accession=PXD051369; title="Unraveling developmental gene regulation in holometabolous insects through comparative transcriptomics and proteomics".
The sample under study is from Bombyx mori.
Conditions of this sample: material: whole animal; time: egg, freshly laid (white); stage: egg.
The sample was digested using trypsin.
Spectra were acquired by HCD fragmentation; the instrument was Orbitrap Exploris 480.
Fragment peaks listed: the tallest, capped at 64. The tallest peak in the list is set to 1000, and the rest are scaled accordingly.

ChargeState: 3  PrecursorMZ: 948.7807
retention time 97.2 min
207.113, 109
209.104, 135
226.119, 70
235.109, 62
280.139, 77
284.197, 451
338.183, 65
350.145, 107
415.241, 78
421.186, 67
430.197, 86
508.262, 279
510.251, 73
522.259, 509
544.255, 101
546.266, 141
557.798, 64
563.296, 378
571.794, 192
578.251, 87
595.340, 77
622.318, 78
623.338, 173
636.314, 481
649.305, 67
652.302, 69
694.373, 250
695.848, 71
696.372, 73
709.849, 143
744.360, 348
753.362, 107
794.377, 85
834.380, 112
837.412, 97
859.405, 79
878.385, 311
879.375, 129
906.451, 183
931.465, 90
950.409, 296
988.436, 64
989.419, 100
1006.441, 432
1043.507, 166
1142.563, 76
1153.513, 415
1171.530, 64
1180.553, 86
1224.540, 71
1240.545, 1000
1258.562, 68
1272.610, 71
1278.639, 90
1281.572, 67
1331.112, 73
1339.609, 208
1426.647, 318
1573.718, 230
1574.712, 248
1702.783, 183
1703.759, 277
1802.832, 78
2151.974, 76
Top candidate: AIVMAHAPDHVEFSVSFQD(-h2o)MSPQYR
P(correct): 0.50
Not ruled out: AIVMAHAPDHVEFSVSFQDMS(-h2o)PQYR (0.35)
Too few site-determining ions to place the modification firmly.
Observed mass: 2843.320 Da
Interpreted peaks under the best match: 1240.545 -> y10 | 522.259 -> b10++ | 636.314 -> b12++ | 284.197 -> b3 | 1006.441 -> y8 | 1153.513 -> y9 | 563.296 -> y4 | 744.360 -> b14-H2O++ | 1426.647 -> y12 | 878.385 -> y7 | 694.373 -> b7 | 1574.712 -> y13 M+1 | 1573.718 -> y13 | 1339.609 -> y11 | 571.794 -> b11++ | 906.451 -> b9 | 623.338 -> b6 | 1043.507 -> b10 | 709.849 -> b13++ | 546.266 -> y4-NH3 | 209.104 -> internal-AH | 207.113 -> internal-FS-CO | 350.145 -> internal-PDH | 753.362 -> b14++ | 989.419 -> y8-NH3 | 837.412 -> b16-H2O++ | 415.241 -> b4 | 595.340 -> a6 | 280.139 -> internal-AHA | 226.119 -> internal-PQ | 421.186 -> internal-HAPD | 338.183 -> y2 | 988.436 -> y8-H2O | 1171.530 -> y20-NH3++ | 235.109 -> internal-FS